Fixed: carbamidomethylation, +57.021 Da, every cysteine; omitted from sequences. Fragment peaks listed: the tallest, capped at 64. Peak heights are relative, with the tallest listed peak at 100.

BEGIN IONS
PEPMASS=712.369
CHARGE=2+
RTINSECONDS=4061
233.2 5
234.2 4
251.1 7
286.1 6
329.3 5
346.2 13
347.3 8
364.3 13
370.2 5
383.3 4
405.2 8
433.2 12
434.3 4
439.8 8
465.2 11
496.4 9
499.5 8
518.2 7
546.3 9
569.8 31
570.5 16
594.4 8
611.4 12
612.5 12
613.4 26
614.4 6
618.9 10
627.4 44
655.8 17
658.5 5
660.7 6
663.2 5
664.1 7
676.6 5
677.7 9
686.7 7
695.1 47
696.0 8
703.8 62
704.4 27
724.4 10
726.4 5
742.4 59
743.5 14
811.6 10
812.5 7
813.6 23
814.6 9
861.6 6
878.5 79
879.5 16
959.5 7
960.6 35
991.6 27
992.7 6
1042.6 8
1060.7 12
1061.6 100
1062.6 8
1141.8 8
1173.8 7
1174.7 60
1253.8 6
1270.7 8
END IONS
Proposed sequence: GIDFLK(+8)ENENAR(+10)
Assignment confidence: 0.99
Next best: n/a
Mods: a heavy SILAC label on K6 and a heavy SILAC label on R12 | Calculated mass: 1422.7222 Da | Bond coverage: 8 of 11 | Residues the ladder does not order: G1-I2, N10-R12
Peak identities:
mz,ion
286.1,b(3)
370.2,y(3)
405.2,a(4)
433.2,b(4)
434.3,b(4) isotope
439.8,y(7)++
496.4,y(8)++
499.5,y(4)
546.3,b(5)
569.8,y(9)++
613.4,y(5)
614.4,y(5) isotope
627.4,y(10)++
703.8,prec-H2O++
724.4,y(6)-H2O
742.4,y(6)
743.5,y(6) isotope
811.6,b(7)
861.6,y(7)-NH3
878.5,y(7)
879.5,y(7) isotope
991.6,y(8)
992.7,y(8) isotope
1253.8,y(10)

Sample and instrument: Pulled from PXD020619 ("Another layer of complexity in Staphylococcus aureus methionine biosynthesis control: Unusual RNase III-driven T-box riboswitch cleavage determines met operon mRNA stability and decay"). Sample origin: Staphylococcus aureus subsp. aureus str. Newman. The digesting enzyme was trypsin. Fragment ions were generated by CID. Expect fragment mass errors of up to 0.5 m/z.